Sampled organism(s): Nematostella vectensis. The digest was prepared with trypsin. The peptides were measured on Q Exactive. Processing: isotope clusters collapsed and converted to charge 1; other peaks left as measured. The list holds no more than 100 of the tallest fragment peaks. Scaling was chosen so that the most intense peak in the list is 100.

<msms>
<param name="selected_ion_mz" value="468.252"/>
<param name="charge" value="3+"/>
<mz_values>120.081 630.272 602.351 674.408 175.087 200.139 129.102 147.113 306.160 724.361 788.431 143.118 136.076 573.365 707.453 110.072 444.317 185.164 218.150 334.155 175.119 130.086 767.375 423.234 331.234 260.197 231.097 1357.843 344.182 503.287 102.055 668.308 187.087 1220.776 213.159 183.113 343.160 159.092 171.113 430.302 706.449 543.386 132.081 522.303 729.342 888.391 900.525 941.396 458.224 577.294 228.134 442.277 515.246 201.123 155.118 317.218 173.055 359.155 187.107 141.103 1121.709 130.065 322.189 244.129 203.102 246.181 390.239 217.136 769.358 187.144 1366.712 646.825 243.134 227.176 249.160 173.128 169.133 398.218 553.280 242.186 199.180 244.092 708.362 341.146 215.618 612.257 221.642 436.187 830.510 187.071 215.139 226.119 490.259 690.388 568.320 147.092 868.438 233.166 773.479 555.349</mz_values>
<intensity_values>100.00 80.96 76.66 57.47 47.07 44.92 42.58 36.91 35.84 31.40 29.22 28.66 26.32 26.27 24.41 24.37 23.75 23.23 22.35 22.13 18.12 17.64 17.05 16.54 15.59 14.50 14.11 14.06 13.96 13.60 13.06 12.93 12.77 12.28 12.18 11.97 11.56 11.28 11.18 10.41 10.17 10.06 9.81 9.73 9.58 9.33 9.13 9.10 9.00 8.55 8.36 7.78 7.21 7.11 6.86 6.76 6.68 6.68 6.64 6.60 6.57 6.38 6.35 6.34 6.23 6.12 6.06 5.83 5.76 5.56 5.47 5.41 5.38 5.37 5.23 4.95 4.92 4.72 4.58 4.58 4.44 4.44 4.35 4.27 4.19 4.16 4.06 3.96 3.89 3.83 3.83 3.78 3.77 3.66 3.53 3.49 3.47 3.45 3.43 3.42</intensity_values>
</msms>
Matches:
1. KDDVGDVTELLAK (99%)
Theoretical neutral mass: 1401.7351 Da | Share of listed intensity explained: 32% | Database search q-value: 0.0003 | From protein: Ran GTPase-activating protein 1 (NEMVEDRAFT_v1g218953, A7SXB3) | Residues whose order the peaks leave open: K1-D2
Fragment assignments: immonium E = 102.055 | y1-H2O = 129.102 | y1-NH3 = 130.086 | y1 = 147.113 | y2-H2O = 200.139 | y2-NH3 = 201.123 | y2 = 218.150 | b2-H2O = 226.119 | b2 = 244.129 | y3 = 331.234 | b3-H2O = 341.146 | int TEL = 344.182 | b3 = 359.155 | y4 = 444.317 | b4 = 458.224 | b5 = 515.246 | y5-H2O = 555.349 | y5 = 573.365 | b6-H2O = 612.257 | b6 = 630.272 | y6 = 674.408 | b7 = 729.342 | y7 = 773.479